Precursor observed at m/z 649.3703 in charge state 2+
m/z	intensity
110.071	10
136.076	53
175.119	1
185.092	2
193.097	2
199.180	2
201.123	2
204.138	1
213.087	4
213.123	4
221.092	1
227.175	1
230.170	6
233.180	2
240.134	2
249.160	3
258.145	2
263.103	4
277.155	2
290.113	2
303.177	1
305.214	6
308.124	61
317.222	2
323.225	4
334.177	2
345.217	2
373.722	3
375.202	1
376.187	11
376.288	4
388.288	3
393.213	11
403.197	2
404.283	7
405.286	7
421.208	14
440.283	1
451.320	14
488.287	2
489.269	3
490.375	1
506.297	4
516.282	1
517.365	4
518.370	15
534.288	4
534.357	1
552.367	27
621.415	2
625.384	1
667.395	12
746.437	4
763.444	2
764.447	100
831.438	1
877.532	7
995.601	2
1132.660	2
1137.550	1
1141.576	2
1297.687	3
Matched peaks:
y1	451.32
y2	552.37
y3	667.40
y4	764.45
y5	877.53
b3	308.12
b4	421.21
b5	534.29
y2-H2O	534.36
y4-H2O	746.44
y4-H2O^2	373.72
b3-H2O	290.11
b4-H2O	403.20
b5-H2O	516.28
a4	393.21
a5	506.30
int PD-CO	185.09
int GY-CO	193.10
int LL-CO	199.18
int PD	213.09
int GY	221.09
int LL	227.18
int YL-CO	249.16
int YL	277.16
int GYL	334.18
immonium Y	136.08
tag ion	305.21
Likeliest peptide: SGYLLPDTK(tmtpro)
Posterior probability: 0.99
Alternative assignments: none close
Mods: a TMTpro tag on K9
Intensity explained: 74%
Backbone bonds with an ion: 6 of 8
Source protein: Endoplasmin (Hsp90b1, Q66HD0)
Location: 725-733
Protein's organism: Rattus norvegicus

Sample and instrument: The sample material stems from Rattus norvegicus. Experimental condition: material: hippocampus; time: young adult (8 weeks old at start); tmt mix: ethanol gavage and water gavage rats; fraction: 20. The digesting enzyme was trypsin. Instrument of acquisition: Q Exactive HF.